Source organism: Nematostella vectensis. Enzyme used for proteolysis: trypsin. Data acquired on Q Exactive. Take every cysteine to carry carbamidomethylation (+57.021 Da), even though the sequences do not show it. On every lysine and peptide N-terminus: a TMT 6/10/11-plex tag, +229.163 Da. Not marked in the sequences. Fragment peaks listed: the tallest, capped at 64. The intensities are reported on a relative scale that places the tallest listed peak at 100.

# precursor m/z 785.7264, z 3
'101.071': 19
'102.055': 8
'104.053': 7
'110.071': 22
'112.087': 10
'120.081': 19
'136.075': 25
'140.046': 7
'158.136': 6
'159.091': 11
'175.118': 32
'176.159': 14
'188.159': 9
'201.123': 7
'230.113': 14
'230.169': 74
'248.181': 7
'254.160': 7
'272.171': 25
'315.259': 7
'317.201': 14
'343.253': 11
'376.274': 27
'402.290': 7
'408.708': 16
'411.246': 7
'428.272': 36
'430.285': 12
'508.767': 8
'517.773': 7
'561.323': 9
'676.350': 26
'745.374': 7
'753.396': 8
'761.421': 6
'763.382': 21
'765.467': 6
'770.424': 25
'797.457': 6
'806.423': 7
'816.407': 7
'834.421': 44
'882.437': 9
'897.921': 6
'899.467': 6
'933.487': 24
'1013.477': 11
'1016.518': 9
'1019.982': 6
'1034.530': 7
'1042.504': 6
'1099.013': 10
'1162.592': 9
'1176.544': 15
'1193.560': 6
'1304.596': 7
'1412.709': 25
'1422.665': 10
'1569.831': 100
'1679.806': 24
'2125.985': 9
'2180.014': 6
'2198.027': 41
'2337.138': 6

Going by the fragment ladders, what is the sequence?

The precursor at m/z 785.7264, charge 3+, has a neutral mass of 2354.157 Da.

Series: y; read from: C-terminus; start: water plus a proton (19.018):
y1 175.118: +156.100 = R
y2 272.171: +97.053 = P
y3 428.272: +156.101 = R
y 770.424: +342.152 = a gap, left open
y 899.467: +129.043 = E
y 1193.560: +294.093 = possibly F + M(+15.99), or M + Y (order not shown)
y 1422.665: +229.105 = possibly Q + T (order not shown)
y 1679.806: +257.141 = possibly R + T (order not shown)
Remaining mass between the last y ion and MH+: 675.36 = a gap, left open

Stepping through the b ions from the N-terminus, beginning from a proton (1.007):
b1 317.201: +316.194 = S with the terminal +229.16
b2 430.285: +113.084 = L/I
b3 561.323: +131.038 = M
b4 676.350: +115.027 = D
b5 763.382: +87.032 = S
b6 834.421: +71.039 = A
b7 933.487: +99.066 = V
b8 1034.530: +101.043 = T
b9 1162.592: +128.062 = Q

Combined: SLMDSAVTQ[gap 294.093]E[gap 342.152]RPR. These steps give only the mass of each gap. Leu and Ile weigh the same, so both are written L.

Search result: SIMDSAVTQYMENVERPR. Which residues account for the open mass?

294.093 = YM (calculated 294.104)
342.152 = NVE (calculated 342.154)
Peptide mass: 2354.156 Da (calculated).

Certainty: 99%
Labelled peaks: Imm-Q 101.071; Imm-E 102.055; Imm-M 104.053; Imm-R-NH3 112.087; Imm-Y 136.075; y1 175.118; internal VT 201.123; internal TQ 230.113; tag ion 230.169; y2-H2O 254.160; y2 272.171; b1 317.201; a2 402.290; y3-NH3 411.246; y3 428.272; b2 430.285; b3 561.323; b4 676.350; b5-H2O 745.374; y6-NH3 753.396; b5 763.382; y6 770.424; a6 806.423; b6-H2O 816.407; b6 834.421; y7-NH3 882.437; y15++ 897.921; y7 899.467; b7 933.487; y8-NH3 1013.477; b8-H2O 1016.518; y17++ 1019.982; b8 1034.530; b16++ 1042.504; b9 1162.592; y9-NH3 1176.544; y9 1193.560; y10-NH3 1304.596; y11 1422.665; y14 1679.806